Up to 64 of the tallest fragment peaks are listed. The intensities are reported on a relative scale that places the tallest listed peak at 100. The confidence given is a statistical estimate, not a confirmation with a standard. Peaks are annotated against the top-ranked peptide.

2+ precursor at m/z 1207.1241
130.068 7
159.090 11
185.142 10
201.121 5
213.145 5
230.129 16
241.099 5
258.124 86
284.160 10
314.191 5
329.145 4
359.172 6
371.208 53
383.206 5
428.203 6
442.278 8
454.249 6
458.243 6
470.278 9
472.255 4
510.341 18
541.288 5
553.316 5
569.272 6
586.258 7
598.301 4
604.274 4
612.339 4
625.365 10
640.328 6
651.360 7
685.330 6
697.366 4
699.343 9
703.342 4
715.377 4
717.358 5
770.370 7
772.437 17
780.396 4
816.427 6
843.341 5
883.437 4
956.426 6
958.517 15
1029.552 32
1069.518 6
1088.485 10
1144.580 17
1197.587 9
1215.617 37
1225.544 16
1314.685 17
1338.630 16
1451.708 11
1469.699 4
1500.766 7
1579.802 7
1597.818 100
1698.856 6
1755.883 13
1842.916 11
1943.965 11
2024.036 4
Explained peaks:
| m/z | ion |
|---|---|
| 510.34 | y4 |
| 625.37 | y5 |
| 772.44 | y6 |
| 958.52 | y7 |
| 1029.55 | y8 |
| 1144.58 | y9 |
| 1215.62 | y10 |
| 1314.69 | y11 |
| 1500.77 | y12 |
| 1597.82 | y13 |
| 1698.86 | y14 |
| 1755.88 | y15 |
| 1842.92 | y16 |
| 1943.97 | y17 |
| 258.12 | b2 |
| 371.21 | b3 |
| 470.28 | b4 |
| 715.38 | b7 |
| 816.43 | b8 |
| 1579.80 | y13-H2O |
| 553.32 | b5-H2O |
| 697.37 | b7-H2O |
| 230.13 | a2 |
| 442.28 | a4 |
| 383.21 | int PWV |
| 454.25 | int PWVA |
| 569.27 | int PWVAD |
| 159.09 | Imm-W |
Match: WAIVTSGTPWVADAWFDHILK
Posterior probability: 0.99
Modifications: none
Precursor error: +2.9 ppm
Intensity explained: 69%
Bonds covered: 16 of 20
Precursor neutral mass: 2412.234 Da
Residues the ladder does not order: W1-A2, H18-K21

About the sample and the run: The digest was prepared with trypsin.